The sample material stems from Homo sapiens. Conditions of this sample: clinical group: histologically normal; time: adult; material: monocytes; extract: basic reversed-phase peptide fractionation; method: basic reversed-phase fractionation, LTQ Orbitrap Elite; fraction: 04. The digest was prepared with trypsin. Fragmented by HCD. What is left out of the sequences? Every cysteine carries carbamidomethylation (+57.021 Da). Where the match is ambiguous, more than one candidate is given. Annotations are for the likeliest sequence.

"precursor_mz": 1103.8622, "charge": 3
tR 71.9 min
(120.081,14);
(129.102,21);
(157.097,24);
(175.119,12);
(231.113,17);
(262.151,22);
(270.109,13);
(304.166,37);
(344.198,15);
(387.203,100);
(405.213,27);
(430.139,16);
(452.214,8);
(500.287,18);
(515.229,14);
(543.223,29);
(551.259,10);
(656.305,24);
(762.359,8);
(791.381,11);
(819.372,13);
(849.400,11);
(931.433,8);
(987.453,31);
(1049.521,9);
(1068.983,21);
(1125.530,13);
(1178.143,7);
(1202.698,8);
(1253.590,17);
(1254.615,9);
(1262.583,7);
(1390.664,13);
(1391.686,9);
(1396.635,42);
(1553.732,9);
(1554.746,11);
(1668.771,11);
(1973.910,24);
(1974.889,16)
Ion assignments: 175.119 is y1 +R | 762.359 is y6 | 849.400 is y7 +S | 1049.521 is y9 +TV | 1253.590 is y11 +GF | 1390.664 is y12 +H | 1553.732 is y13 +Y | 1668.771 is y14 +D | 1973.910 is y17 +PAH | 987.453 is y17(2+) | 1068.983 is y18(2+) +Y | 1125.530 is y19(2+) +I | 1396.635 is y24(2+) | 157.097 is b1 +(+43.01)-I | 304.166 is b2 +F | 405.213 is b3 +T | 931.433 is y8-NH3 | 387.203 is b3-H2O | 500.287 is b4-H2O | 129.102 is a1 | 270.109 is internal PGD | 430.139 is internal PGDC | 543.223 is internal PGDCL | 656.305 is internal PGDCLI | 120.081 is immonium F | 1554.746 is y13 13C
Candidates:
#1 (+43.01)-IFTLPGDCLIYPAHDYHGFTVSTVEEER - 90%
Modifications: carbamylation on the N-terminus | Monoisotopic mass: 3308.5448 Da | Precursor error: +6.0 ppm | Matched intensity: 77% | Protein: Persulfide dioxygenase ETHE1, mitochondrial (ETHE1, O95571) | Protein positions: 182-209 | Order not fixed by the main ion series: P5-L9, P12-H14, G18-F19, T20-V21, T23-E27